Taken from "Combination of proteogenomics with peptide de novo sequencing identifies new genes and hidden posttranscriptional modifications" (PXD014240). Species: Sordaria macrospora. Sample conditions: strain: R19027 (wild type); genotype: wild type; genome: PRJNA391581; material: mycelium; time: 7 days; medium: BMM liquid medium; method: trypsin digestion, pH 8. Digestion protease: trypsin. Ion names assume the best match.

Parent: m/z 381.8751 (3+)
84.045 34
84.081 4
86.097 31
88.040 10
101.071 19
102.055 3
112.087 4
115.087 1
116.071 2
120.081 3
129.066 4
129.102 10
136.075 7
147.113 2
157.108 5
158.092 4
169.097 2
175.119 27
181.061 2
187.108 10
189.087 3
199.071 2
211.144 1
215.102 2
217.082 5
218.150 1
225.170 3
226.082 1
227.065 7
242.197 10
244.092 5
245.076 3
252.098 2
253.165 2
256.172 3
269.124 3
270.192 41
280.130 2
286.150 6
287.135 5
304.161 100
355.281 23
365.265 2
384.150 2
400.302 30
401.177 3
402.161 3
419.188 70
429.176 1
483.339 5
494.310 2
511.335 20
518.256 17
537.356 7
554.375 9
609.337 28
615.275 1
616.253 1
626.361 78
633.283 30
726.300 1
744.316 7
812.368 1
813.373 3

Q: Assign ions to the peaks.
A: 175.119 is y1; 304.161 is y2; 419.188 is y3; 518.256 is y4; 633.283 is y5; 270.192 is b2; 511.335 is b4; 256.172 is b4²⁺; 626.361 is b5; 157.108 is y1-H2O; 158.092 is y1-NH3; 286.150 is y2-H2O; 287.135 is y2-NH3; 401.177 is y3-H2O; 402.161 is y3-NH3; 615.275 is y5-H2O; 616.253 is y5-NH3; 744.316 is y6-NH3; 253.165 is b2-NH3; 365.265 is b3-H2O; 494.310 is b4-NH3; 609.337 is b5-NH3; 242.197 is a2; 355.281 is a3; 483.339 is a4; 187.108 is int(DV-CO); 215.102 is int(DV); 217.082 is int(DE-CO); 227.065 is int(DE-H2O); 244.092 is int(QD); 245.076 is int(DE); 84.045 is E-H2O immonium; 86.097 is L/I immonium; 88.040 is D immonium; 101.071 is Q immonium; 102.055 is E immonium; 112.087 is R-NH3 immonium

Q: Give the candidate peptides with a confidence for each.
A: RLLQDVDER (99%)

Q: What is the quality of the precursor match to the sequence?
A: Computed m/z 381.8754, giving -0.8 ppm error.

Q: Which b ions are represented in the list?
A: b2, b4 and b5.